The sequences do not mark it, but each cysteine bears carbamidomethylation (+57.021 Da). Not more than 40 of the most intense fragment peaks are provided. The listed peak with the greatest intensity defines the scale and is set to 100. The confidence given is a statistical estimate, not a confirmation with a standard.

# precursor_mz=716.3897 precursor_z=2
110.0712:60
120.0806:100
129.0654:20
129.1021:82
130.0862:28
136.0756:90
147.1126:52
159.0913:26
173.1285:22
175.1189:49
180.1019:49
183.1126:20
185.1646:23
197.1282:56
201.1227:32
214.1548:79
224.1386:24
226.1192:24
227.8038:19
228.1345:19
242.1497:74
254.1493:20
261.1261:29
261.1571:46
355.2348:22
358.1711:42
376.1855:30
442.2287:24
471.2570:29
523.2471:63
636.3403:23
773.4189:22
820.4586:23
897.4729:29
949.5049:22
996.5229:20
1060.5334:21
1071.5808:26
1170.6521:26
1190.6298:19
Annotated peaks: 147.1126 is y1 +K, 261.1571 is y2 +N, 376.1855 is y3 +D, 523.2471 is y4 +F, 636.3403 is y5 +I, 820.4586 is y7 +AL, 949.5049 is y8 +E, 1190.6298 is y10 +IQ, 242.1497 is b2 +QL, 355.2348 is b3 +I, 129.1021 is y1-H2O, 130.0862 is y1-NH3, 358.1711 is y3-H2O, 1060.5334 is y9-NH3, 224.1386 is b2-H2O, 214.1548 is a2, 442.2287 is internal-IQEA, 120.0806 is Imm-F
Best candidate: QLIQEALIFDNK (prob. 0.90)
Mods: none
Calculated mass: 1430.7769 Da
Error: -8.4 ppm
Share of listed intensity explained: 52%
Cleavages seen: 9 of 11
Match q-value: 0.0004
Neutral mass: 1430.765 Da
Termini: one end was not made by the enzyme
Residues the ladder does not order: Q1-L2, A6-L7

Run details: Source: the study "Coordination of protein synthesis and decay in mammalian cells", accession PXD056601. The sample was prepared from Mus musculus. Protein digestion was performed with trypsin. Instrument and fragmentation method: Orbitrap Exploris 480, HCD.